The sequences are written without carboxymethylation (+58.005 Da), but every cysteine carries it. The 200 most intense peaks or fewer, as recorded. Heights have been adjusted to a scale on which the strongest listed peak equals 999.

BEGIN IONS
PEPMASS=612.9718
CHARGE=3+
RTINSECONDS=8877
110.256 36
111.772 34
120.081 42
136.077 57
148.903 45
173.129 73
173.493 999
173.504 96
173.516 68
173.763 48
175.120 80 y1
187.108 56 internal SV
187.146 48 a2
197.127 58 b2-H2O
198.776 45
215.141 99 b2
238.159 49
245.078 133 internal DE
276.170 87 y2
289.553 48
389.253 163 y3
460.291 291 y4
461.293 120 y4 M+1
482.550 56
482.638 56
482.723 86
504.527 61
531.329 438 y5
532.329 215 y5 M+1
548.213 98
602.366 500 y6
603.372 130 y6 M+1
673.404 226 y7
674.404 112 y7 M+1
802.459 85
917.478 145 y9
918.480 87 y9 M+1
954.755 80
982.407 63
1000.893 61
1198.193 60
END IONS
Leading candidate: LTSSVSCALDEAAAALTR 99%
Mods: only the fixed ones
Chemical formula: C75H129N21O30S
Mass error: +0.0 ppm
Intensity explained: 56%
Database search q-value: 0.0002

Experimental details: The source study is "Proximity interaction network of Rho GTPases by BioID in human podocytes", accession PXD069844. The sample was prepared from Homo sapiens. The sample: material: immortalized podocytes, streptavidin pulldown; treatment: BioID bait Rac1; genotype: wild type. Proteins were cut into peptides with trypsin. Source instrument: Orbitrap Fusion.